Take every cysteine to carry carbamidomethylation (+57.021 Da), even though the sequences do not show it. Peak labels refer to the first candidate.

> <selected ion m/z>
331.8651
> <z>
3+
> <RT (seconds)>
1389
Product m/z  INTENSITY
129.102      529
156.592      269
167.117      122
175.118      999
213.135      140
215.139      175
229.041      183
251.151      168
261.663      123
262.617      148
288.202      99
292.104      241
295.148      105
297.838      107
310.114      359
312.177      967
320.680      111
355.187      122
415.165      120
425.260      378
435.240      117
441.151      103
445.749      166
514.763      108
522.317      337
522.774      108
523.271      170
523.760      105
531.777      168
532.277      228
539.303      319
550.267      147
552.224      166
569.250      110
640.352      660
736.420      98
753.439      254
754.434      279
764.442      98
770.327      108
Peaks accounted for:
175.118 y1
288.202 y2
425.260 y3
213.135 y3^2
522.317 y4
261.663 y4^2
764.442 y6
Top candidate: TKELPHLR
Confidence: good, 95%
Elemental formula: C44H76N14O12 | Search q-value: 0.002 | Protein match: Unconventional myosin-Va (MYO5A, Q9Y4I1) | Precursor neutral mass: 992.573 Da | Order taken from the database: T1-K2, E3-L4
Probable co-eluting peptide: KMGDHLTNLHR, charge 4, m/z 331.17; its peaks: y2 312.177, y4 539.303, b5 569.250, y5 640.352, y6 753.439

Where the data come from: This sample is of Homo sapiens origin. Experimental condition: material: frontal cortex; clinical group: Alzheimer's disease. Protein digestion was performed with trypsin. MS instrument: Orbitrap Eclipse | fragmentation: HCD.